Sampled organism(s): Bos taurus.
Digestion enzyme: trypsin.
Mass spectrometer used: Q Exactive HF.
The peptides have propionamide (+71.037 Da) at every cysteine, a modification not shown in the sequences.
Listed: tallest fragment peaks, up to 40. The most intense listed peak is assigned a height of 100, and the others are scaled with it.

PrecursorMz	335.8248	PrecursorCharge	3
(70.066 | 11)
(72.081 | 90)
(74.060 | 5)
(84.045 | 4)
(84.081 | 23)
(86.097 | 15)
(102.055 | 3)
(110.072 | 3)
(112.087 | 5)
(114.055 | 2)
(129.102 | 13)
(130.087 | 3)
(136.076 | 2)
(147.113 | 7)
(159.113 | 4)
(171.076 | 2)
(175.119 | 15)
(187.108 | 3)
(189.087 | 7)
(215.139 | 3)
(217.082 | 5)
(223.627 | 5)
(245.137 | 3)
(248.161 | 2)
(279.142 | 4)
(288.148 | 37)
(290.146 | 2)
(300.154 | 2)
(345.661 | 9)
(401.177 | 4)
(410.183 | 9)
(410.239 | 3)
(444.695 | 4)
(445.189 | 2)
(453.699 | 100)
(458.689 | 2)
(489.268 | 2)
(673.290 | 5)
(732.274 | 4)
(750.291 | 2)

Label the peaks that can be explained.
imm(V) (72.081); imm(E-H2O) (84.045); imm(E) (102.055); imm(R-NH3) (112.087); a2 (159.113); y1 (175.119); b2 (187.108); int SE-CO (189.087); int SE (217.082); y3++ (223.627); y4-H2O++ (279.142); y4++ (288.148); y2 (290.146); y5++ (345.661); y6-H2O++ (401.177); y6++ (410.183); y7-H2O++ (444.695); y7-NH3++ (445.189); y7++ (453.699); y5-NH3 (673.290)

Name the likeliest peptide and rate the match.
VSEDERDR [99%]

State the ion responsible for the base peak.
The peak at m/z 453.699 comes from y7++, that is, the last 7 residues (SEDERDR), charge 2+.